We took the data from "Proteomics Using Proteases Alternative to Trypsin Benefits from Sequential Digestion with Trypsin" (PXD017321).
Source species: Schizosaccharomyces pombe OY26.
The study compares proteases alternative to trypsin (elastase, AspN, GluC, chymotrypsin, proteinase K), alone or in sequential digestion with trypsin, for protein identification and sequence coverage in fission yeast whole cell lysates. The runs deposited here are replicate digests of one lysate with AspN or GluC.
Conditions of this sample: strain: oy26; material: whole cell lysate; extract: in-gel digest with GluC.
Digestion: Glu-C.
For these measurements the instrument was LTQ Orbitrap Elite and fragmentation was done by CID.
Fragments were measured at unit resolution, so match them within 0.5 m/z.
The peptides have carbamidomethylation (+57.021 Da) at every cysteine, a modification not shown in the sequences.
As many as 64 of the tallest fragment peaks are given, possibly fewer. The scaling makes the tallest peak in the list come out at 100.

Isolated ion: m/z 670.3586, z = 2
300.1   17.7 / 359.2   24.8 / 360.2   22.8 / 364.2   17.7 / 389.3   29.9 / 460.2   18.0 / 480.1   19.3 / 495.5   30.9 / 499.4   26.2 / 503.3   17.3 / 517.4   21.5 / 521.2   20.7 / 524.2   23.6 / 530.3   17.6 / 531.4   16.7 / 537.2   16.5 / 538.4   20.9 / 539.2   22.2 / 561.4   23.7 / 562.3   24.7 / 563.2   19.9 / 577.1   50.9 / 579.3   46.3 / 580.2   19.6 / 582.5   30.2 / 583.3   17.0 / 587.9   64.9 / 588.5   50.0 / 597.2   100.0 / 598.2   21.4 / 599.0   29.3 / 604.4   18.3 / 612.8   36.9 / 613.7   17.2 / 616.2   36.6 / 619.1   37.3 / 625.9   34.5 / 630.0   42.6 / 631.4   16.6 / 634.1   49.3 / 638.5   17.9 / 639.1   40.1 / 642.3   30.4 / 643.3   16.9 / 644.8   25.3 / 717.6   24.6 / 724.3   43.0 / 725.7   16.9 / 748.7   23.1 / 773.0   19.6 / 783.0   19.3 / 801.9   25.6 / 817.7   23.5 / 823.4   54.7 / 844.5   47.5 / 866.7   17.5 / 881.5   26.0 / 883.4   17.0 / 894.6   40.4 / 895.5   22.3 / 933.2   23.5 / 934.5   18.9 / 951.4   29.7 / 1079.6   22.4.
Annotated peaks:
y3	389.3
y4	460.2
y5	561.4
y6	724.3
y7	823.4
y8	894.6
y10 2+	562.3
y11 2+	612.8
b6	616.2
b9	951.4
b10	1079.6
b3-H2O	300.1
y8 isotope	895.5
First choice: DTTKAVYTAKLE [high]
PTMs: none
Calculated monoisotopic mass: 1338.7031 Da
Precursor error: -0.3 ppm
Backbone bonds with an ion: 9 of 11
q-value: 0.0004
Protein's organism: Schizosaccharomyces pombe
Neutral mass: 1338.703 Da
Order taken from the database: T3-K4, L11-E12